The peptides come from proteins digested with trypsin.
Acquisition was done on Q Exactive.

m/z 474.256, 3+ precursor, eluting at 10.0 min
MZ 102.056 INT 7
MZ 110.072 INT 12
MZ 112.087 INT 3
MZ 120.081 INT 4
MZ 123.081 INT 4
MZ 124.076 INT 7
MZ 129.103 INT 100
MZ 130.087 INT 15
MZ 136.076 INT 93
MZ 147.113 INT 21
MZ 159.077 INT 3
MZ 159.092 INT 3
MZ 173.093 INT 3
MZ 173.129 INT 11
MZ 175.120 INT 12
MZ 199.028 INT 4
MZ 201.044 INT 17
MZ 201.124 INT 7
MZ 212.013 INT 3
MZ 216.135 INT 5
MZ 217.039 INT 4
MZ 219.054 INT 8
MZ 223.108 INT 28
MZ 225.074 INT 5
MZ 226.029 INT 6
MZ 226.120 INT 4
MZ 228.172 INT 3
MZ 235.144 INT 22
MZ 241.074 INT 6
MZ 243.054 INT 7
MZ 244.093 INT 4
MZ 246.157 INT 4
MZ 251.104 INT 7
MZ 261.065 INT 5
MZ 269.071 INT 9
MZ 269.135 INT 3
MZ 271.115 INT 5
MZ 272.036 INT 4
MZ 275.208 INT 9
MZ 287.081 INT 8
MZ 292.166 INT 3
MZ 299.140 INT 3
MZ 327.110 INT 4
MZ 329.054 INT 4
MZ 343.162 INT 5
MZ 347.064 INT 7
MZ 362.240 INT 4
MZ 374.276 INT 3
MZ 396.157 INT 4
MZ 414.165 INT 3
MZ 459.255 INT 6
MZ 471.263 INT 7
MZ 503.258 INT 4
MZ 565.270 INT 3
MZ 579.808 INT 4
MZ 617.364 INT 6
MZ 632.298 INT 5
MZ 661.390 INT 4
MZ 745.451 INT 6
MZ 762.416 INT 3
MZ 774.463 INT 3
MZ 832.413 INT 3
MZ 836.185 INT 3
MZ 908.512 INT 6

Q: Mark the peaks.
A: 147.113 y1 +K, 275.208 y2 +K, 374.276 y3 +V, 617.364 y5 +NE, 745.451 y6 +K, 908.512 y7 +Y, 579.808 y9^2+ +SY, 129.103 y1-H2O, 130.087 y1-NH3, 565.270 b9-NH3^2+, 235.144 a2, 343.162 internal NEV, 396.157 internal YSY-H2O, 414.165 internal YSY, 102.056 Imm-E, 136.076 Imm-Y

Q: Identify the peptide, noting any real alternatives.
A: VYSYYKNEVKK
Confidence: 99%